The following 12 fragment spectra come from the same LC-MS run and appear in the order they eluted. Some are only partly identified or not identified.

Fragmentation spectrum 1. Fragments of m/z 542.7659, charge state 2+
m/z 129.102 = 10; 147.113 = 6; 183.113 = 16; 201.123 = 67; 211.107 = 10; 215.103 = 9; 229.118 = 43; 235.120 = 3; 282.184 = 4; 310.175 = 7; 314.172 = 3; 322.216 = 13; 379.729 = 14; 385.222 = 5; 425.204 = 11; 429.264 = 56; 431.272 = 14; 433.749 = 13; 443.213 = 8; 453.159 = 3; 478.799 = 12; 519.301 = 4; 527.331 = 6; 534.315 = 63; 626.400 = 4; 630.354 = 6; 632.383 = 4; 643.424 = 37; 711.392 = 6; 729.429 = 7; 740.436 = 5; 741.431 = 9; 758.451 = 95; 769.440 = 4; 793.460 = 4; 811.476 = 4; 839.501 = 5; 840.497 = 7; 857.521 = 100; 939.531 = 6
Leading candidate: DCPHIVC(pam)VK - 0.35
Peak assignments:
mz,ion
129.102,y1-H2O+
147.113,y1+
385.222,y6++
433.749,y7++
453.159,b4+
519.301,y4+
632.383,y5+
769.440,y6+

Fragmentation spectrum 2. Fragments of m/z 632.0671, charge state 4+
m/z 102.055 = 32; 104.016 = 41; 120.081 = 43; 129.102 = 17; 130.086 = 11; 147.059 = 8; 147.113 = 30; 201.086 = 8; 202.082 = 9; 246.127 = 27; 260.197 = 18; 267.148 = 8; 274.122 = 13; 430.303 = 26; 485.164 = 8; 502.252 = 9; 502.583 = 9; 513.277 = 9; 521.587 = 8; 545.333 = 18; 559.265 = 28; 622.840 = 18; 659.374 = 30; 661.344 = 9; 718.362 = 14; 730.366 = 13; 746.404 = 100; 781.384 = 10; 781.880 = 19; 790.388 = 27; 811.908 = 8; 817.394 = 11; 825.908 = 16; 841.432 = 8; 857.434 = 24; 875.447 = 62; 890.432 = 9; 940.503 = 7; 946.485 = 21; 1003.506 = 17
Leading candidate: C(pam)VERPGKVFFSNSGAESNDGLIK - 0.75
Peak assignments:
mz,ion
102.055,imm. E
120.081,imm. F
129.102,y1-H2O+
130.086,y1-NH3+
147.059,a1+
147.113,y1+
201.086,internal AE
202.082,internal SN
246.127,a2+
260.197,y2+
274.122,b2+
430.303,y4+
502.252,y10++
545.333,y5+
559.265,b4+
659.374,y6+
661.344,b11++
718.362,b12++
746.404,y7+
781.384,b14-H2O++
781.880,b14-NH3++
790.388,b14++
817.394,b15-NH3++
825.908,b15++
841.432,b7+
857.434,y8-H2O+
875.447,y8+
890.432,b16++
940.503,b8+
946.485,y9+
1003.506,y10+

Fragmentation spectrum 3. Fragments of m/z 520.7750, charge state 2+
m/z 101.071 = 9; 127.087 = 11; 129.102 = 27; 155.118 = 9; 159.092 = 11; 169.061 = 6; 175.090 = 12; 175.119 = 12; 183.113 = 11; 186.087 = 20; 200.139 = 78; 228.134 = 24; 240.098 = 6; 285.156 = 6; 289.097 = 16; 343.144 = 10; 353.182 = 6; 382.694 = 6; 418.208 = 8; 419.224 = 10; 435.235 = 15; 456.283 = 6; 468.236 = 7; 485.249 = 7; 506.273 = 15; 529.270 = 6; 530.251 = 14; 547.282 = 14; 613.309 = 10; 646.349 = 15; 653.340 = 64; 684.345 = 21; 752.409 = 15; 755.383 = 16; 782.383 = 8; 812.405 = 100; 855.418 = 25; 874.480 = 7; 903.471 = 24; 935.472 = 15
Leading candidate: NLGAAQYFR at M+1 - 0.99
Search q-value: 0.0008; Order not shown by the fragments: N1-L2, Y7-F8
Peak assignments:
mz,ion
101.071,imm. Q
175.119,y1+
200.139,a2+
228.134,b2+
285.156,b3+
485.249,y3+
613.309,y4+
684.345,y5+
755.383,y6+
812.405,y7+

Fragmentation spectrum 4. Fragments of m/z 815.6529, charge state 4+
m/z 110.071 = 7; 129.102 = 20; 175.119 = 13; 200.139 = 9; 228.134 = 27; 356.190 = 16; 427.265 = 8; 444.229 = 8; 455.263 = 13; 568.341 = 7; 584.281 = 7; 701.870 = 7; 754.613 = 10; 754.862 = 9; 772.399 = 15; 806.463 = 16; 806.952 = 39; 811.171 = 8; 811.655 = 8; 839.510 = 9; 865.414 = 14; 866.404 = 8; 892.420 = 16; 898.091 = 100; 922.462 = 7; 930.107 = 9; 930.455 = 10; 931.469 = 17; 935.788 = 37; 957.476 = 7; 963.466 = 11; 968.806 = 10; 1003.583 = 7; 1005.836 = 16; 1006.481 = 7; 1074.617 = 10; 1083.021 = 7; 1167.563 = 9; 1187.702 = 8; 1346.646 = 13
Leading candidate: AGVQVLPVDSEHNAIFQC(pam)LNGSHGGPEAVSR - 0.35
Peak assignments:
mz,ion
110.071,imm. H
175.119,y1+
200.139,a3+
228.134,b3+
356.190,b4+
427.265,a5+
455.263,b5+
568.341,b6+
584.281,y12++
772.399,y8+
865.414,y16++
892.420,y9-NH3+
898.091,y25+++
935.788,y26+++
957.476,y18++
968.806,y27+++
1083.021,y20++
1167.563,y12+
1346.646,b13+

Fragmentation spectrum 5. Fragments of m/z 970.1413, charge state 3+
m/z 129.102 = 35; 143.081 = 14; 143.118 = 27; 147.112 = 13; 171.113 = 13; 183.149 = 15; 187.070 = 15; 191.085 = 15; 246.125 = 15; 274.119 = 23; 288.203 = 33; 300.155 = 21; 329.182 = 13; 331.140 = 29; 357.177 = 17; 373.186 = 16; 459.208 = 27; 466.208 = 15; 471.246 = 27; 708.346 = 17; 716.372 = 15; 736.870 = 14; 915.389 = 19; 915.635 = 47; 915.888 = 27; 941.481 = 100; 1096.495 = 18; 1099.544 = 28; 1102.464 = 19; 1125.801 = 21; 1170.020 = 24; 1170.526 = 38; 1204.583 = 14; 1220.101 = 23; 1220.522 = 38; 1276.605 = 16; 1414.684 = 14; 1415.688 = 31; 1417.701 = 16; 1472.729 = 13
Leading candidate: SWGYPDSKIMLSAPFQGTPGAGQGADIR at M+1 - 0.35; else SWGYPDSKIMLSAPFQ(deam)GTPGAGQGADIR - 0.25
The extra dalton could be deamidation or an isotope peak.
Peak assignments under the best match:
mz,ion
246.125,a2+
274.119,b2+
288.203,y2+
300.155,internal ADI
331.140,b3+
357.177,internal GADI
373.186,internal PFQ
471.246,y10++
716.372,y7+
941.481,y10+
1099.544,y12+

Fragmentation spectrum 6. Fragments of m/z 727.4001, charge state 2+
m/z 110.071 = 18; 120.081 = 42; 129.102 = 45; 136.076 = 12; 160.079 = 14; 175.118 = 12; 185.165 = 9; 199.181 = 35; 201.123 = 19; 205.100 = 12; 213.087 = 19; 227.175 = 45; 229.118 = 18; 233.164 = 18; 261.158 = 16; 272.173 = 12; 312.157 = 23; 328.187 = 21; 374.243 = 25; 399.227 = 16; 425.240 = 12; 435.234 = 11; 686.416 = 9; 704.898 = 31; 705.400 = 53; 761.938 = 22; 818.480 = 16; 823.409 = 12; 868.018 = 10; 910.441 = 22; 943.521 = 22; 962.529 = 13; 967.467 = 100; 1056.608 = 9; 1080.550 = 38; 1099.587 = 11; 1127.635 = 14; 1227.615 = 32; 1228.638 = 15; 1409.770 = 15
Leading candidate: LLFLGSTC(pam)IYPR - 0.70
Peak assignments:
mz,ion
120.081,imm. F
136.076,imm. Y
175.118,y1+
199.181,a2+
227.175,b2+
233.164,internal LF-CO
261.158,internal LF
272.173,y2+
374.243,b3+
435.234,y3+
823.409,y6+
910.441,y7+
967.467,y8+
1080.550,y9+
1227.615,y10+

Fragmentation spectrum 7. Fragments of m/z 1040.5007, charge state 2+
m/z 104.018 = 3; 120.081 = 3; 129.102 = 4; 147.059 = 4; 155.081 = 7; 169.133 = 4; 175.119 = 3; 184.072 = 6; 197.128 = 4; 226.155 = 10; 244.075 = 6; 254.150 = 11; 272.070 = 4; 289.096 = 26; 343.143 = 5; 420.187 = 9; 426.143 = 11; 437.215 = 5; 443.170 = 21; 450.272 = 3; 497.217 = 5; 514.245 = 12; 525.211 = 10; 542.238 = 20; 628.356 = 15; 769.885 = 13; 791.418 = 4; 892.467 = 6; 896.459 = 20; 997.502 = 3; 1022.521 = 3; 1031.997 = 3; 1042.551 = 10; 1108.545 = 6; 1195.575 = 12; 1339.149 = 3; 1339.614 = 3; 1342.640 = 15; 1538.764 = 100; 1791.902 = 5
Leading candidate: C(pam)NPGVPVFSSETYPGWLR - 0.70
Peak assignments:
mz,ion
120.081,imm. F
147.059,a1+
155.081,internal PG
169.133,internal VP-CO
175.119,y1+
197.128,internal VP
254.150,internal PGV
272.070,b2-NH3+
289.096,b2+
426.143,b4-NH3+
443.170,b4+
450.272,internal PGVPV
514.245,a5+
525.211,b5-NH3+
542.238,b5+
628.356,y5+
769.885,y13++
791.418,y6+
892.467,y7+
896.459,y16++
1031.997,p-NH3++
1108.545,y9+
1195.575,y10+
1342.640,y11+
1538.764,y13+
1791.902,y16+

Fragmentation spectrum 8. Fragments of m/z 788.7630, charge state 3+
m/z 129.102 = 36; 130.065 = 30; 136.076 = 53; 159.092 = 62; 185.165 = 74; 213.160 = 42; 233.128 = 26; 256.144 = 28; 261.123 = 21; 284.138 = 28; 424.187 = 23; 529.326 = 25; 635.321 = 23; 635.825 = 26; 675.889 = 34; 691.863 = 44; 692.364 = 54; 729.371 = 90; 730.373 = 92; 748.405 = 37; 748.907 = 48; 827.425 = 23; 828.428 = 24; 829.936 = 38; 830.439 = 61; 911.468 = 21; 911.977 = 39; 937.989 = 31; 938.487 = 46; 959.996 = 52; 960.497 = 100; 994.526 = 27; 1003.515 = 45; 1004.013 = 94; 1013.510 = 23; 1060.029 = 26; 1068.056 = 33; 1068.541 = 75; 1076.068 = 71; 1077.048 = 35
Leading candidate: IVYIDEVHMLTKESFNALLK at M+1 - 0.80
Peak assignments:
mz,ion
129.102,y1-H2O+
136.076,imm. Y
185.165,a2+
213.160,b2+
829.936,b14++
830.439,b14++ 13C
937.989,y16++
938.487,y16++ 13C
960.497,b16++
994.526,y17++
1076.068,y18++

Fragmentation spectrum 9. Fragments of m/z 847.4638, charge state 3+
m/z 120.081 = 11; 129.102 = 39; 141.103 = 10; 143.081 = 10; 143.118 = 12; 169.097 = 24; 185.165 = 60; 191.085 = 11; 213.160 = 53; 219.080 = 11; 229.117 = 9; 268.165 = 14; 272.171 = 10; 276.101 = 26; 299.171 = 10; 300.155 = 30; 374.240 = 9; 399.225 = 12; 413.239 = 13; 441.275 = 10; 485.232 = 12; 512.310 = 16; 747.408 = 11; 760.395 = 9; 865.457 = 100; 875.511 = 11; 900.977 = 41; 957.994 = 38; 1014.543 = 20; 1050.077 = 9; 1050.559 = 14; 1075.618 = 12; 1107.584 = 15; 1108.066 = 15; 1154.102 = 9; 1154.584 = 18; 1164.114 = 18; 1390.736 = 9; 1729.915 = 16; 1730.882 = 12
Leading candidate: LVLDALNAPLEDEASLKEMIQVK at M+1 - 0.99
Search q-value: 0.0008; Order not shown by the fragments: L1-V2, P9-L10, D12-A14, S15-L16, E18-I20, Q21-K23
Peak assignments:
mz,ion
129.102,y1-H2O+
141.103,internal AP-CO
169.097,internal AP
185.165,a2+
213.160,b2+
229.117,internal LD
299.171,internal ALN
300.155,internal LDA
374.240,y3+
399.225,internal VLDA
413.239,internal LDAL
441.275,b4+
512.310,b5+
747.408,y6+
760.395,y13++
865.457,y15++
875.511,y7+
900.977,y16++
957.994,y17++
1014.543,y18++
1050.077,y19++
1075.618,y9+
1107.584,y20++
1164.114,y21++
1390.736,y12+
1729.915,y15+

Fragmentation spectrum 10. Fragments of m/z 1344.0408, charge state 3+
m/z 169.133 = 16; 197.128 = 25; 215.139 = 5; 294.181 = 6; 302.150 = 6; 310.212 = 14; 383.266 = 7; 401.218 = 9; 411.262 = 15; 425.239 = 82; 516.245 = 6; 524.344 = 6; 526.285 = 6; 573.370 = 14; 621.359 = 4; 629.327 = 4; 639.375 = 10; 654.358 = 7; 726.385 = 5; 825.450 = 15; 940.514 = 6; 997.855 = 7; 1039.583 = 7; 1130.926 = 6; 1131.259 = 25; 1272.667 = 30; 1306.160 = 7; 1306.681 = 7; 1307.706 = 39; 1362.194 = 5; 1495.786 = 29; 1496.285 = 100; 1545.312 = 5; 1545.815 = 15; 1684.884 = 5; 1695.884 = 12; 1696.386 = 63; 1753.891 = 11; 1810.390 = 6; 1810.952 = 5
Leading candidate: ITPVLDPGFVPAVLWN(deam)QAFEAKAAADPASHQVDIALTR - 0.35; else ITPVLDPGFVPAVLWNQ(deam)AFEAKAAADPASHQVDIALTR - 0.15
The fragments leave the site open.
Peak assignments under the best match:
mz,ion
197.128,b2-H2O+
215.139,b2+
294.181,b3-H2O+
302.150,internal PGF
310.212,internal PVL
383.266,a4+
401.218,internal PGFV
411.262,b4+
425.239,internal PVLD
524.344,b5+
573.370,y5+
621.359,b6-H2O+
639.375,b6+
654.358,y12++
940.514,b9+
1039.583,b10+
1272.667,y36+++
1306.160,y24++
1307.706,y12+
1362.194,b26++
1496.285,y28++
1545.815,y29++
1696.386,y32++
1753.891,y33++

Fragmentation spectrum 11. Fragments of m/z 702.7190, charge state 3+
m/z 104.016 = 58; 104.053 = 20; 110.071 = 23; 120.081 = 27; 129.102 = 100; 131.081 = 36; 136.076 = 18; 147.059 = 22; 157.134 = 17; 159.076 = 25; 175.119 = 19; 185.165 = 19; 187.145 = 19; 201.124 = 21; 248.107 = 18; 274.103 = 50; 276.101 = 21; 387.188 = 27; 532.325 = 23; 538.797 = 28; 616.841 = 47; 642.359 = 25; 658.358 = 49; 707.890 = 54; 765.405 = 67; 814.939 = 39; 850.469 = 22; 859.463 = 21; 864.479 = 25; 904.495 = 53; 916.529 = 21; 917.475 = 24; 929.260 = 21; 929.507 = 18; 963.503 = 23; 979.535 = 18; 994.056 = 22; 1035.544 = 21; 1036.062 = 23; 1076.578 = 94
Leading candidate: C(pam)TLTDLKALPEFLQMIAK - 0.40
Peak assignments:
mz,ion
104.053,imm. M
120.081,imm. F
129.102,y1-H2O+
147.059,a1+
201.124,y2-NH3+
248.107,a2+
276.101,b2+
538.797,y9++
850.469,y7+
917.475,b8+
979.535,y8+
1076.578,y9+

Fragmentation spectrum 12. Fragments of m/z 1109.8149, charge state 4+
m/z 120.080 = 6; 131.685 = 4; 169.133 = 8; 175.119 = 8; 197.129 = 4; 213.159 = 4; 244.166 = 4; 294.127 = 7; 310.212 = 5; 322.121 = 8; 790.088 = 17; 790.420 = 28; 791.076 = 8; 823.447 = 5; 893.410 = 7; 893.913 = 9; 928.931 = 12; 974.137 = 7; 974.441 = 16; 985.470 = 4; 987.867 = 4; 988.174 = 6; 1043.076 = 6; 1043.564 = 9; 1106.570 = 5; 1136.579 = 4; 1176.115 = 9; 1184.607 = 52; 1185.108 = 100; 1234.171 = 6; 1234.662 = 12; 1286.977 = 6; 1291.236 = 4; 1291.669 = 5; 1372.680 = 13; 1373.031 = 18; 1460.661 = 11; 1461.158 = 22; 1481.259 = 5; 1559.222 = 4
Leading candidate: FC(pam)GSLGDQIHEIAVEDALVPGEPFWSNYVRGVLANLHRR - 0.40
Peak assignments:
mz,ion
120.080,imm. F
175.119,y1+
294.127,a2+
310.212,internal LVP
322.121,b2+
790.088,y20+++
790.420,y20+++ 13C
893.410,b16++
893.913,b16++ 13C
928.931,b17++
974.441,b9-H2O+
985.470,b18++
1043.076,y17++
1176.115,y20-NH3++
1184.607,y20++
1185.108,y20++ 13C
1234.171,y21++
1234.662,y21++ 13C

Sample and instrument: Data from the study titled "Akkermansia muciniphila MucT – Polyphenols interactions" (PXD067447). Biological source: Akkermansia muciniphila ATCC BAA-835. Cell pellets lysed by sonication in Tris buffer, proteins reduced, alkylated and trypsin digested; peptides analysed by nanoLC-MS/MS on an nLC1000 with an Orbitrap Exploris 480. The sample: strain: MucT (ATCC BAA-835); material: cells; medium: basal medium; treatment: vehicle control; time: 12 h. Enzyme used for proteolysis: trypsin. MS/MS on Orbitrap Exploris 480, fragmentation by HCD.